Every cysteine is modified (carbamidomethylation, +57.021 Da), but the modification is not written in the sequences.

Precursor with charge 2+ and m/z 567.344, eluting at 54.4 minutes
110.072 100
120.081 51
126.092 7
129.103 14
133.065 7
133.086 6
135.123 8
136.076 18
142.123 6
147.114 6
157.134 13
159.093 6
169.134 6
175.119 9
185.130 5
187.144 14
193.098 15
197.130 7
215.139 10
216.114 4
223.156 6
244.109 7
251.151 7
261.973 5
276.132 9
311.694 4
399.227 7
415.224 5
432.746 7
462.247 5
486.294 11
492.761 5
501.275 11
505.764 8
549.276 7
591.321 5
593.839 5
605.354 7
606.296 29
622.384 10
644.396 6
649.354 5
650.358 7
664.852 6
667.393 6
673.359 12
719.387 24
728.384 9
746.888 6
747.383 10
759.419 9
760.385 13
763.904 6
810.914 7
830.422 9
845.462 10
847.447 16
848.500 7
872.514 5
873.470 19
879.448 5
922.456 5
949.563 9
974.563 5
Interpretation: not identified
Measured neutral mass: 1132.673 Da

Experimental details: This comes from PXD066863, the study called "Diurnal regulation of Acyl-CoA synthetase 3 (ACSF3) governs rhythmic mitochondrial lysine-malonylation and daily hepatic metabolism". Organism: Mus musculus. Sample conditions: material: liver; genotype: Acsf3 knockdown (sh-Acsf3); time: 21 hour; extract: anti-malonyl-lysine antibody enrichment; spike-in: heavy SILAC liver reference mix. The protein sample was treated with trypsin for digestion. The instrument was Orbitrap Exploris 480, and the fragmentation method was HCD.